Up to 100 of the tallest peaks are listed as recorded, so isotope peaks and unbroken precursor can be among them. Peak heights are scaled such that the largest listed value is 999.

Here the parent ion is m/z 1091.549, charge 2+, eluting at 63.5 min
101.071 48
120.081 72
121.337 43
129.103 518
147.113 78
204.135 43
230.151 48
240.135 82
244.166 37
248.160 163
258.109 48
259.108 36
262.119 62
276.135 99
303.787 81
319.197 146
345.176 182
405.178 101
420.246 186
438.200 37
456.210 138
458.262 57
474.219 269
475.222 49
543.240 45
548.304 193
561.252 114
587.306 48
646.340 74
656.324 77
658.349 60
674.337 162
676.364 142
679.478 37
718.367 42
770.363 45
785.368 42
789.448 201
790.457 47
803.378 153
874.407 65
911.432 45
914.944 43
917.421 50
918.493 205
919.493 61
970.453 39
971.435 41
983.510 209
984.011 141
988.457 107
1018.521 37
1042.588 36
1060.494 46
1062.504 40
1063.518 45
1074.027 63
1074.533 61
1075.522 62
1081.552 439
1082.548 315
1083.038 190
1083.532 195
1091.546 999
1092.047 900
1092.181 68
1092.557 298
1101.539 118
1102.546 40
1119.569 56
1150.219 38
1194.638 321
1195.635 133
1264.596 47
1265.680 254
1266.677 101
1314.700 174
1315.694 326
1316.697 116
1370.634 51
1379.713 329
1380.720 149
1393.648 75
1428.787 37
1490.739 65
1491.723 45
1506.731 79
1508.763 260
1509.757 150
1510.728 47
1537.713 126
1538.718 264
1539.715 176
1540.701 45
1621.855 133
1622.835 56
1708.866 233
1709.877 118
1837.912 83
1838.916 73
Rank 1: SEKESLENALYELQQTATK (firm, 99%)
Cleavages seen: 17 of 18
Precursor neutral mass: 2181.083 Da
Stretches of unproven order: S1-E2
Identified fragments: Q immonium (101.071); y(1)-H2O (129.103); y(1) (147.113); y(2)-H2O (230.151); y(2) (248.160); y(3) (319.197); b(3) (345.176); y(4) (420.246); b(4)-H2O (456.210); internal KESL (458.262); b(4) (474.219); b(4) M+1 (475.222); b(5)-H2O (543.240); y(5) (548.304); b(5) (561.252); a(6) (646.340); b(6)-H2O (656.324); y(6)-H2O (658.349); b(6) (674.337); y(6) (676.364); b(7)-H2O (785.368); y(7) (789.448); y(7) M+1 (790.457); b(7) (803.378); b(8) (917.421); y(8) (918.493); y(8) M+1 (919.493); b(9)-H2O (970.453); b(9)-NH3 (971.435); y(17)++ (983.510); y(17)++ M+1 (984.011); b(9) (988.457); y(9) (1081.552); y(9) M+1 (1082.548); parent++ (1091.546); parent++ M+1 (1092.047); parent++ M+2 (1092.557); b(10) (1101.539); b(10) M+1 (1102.546); y(10) (1194.638); y(10) M+1 (1195.635); b(11) (1264.596); y(11) (1265.680); y(11) M+1 (1266.677); y(12) (1379.713); y(12) M+1 (1380.720); b(12) (1393.648); y(13)-H2O (1490.739); y(13)-NH3 (1491.723); b(13) (1506.731); y(13) (1508.763); y(13) M+1 (1509.757); y(14) (1621.855); y(15) (1708.866); y(15) M+1 (1709.877); y(16) (1837.912); y(16) M+1 (1838.916)

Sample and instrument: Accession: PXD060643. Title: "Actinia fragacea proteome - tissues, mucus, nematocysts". The specimen is from Actinia fragacea. Conditions of this sample: extract: SDT buffer protein extract, trypsin digest. The digestion used trypsin. Run on Q Exactive HF, fragmented with HCD.